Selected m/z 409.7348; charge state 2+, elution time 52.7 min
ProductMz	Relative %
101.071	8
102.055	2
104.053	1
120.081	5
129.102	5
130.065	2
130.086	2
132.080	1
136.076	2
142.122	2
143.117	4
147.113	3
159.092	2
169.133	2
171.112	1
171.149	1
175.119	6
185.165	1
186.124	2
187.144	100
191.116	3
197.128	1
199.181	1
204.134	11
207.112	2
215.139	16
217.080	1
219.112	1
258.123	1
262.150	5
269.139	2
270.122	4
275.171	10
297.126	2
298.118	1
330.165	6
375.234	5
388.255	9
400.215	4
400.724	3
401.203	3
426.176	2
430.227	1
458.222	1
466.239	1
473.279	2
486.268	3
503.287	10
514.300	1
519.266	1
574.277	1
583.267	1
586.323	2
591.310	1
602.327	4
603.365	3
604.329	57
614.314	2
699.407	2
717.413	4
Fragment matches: {"y1-H2O": 129.102, "y1-NH3": 130.086, "y1": 147.113, "y2-H2O": 186.124, "a2": 187.144, "b2-H2O": 197.128, "y2": 204.134, "b2": 215.139, "int. TD": 217.080, "y3": 275.171, "int. LTD": 330.165, "y4": 388.255, "prec-H2O^2+": 400.724, "int. TDLA": 401.203, "y6-H2O": 586.323, "y6": 604.329, "y7-H2O": 699.407, "y7": 717.413}
Sequence: TLTDLAGK
Posterior probability: 0.99
Also possible: -
Calculated monoisotopic mass: 817.4545 Da
Mass error: +0.6 ppm
Explained intensity: 69%
Cleavages seen: 6 of 7
Stretches of unproven order: T3-D4

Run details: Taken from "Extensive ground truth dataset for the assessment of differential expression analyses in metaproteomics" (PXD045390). Digestion of the proteins employed trypsin. Recorded with HCD fragmentation (instrument: Orbitrap Exploris 480).